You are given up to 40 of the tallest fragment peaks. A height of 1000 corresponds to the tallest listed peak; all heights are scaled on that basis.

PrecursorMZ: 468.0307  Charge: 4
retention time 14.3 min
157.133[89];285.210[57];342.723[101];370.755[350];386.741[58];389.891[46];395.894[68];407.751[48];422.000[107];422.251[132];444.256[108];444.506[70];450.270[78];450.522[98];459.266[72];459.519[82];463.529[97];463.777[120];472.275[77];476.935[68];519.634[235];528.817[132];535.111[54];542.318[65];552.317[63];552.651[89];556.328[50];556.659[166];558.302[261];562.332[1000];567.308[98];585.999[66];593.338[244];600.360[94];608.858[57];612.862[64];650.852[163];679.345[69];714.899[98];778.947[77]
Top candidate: AIKKKDEIERVAKANR - secure
Molecular formula: C80H145N27O24
Precursor mass error: -1.0 ppm
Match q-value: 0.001
From protein: Small ribosomal subunit protein uS7 domain-containing protein (CHLRE_06g290950v5, A0A2K3DQA6)
Protein positions: 178-193
Taxon: Chlamydomonas reinhardtii
Residues whose order the peaks leave open: R10-R16
What each peak is: 407.751 = y7++ | 472.275 = y8++ | 528.817 = y9++ | 593.338 = y10++ | 395.894 = y10+++ | 650.852 = y11++ | 714.899 = y12++ | 476.935 = y12+++ | 778.947 = y13++ | 519.634 = y13+++ | 562.332 = y14+++ | 422.000 = y14++++ | 450.270 = y15++++ | 285.210 = b5++ | 342.723 = b6++ | 157.133 = a2 | 463.529 = prec-H2O++++ | 463.777 = prec-NH3++++ | 422.251 = y14++++ isotope | 450.522 = y15++++ isotope

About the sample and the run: Derived from Chlamydomonas reinhardtii. Protease for the digest: chymotrypsin. Acquisition details: instrument Orbitrap Fusion Lumos, fragmentation CID.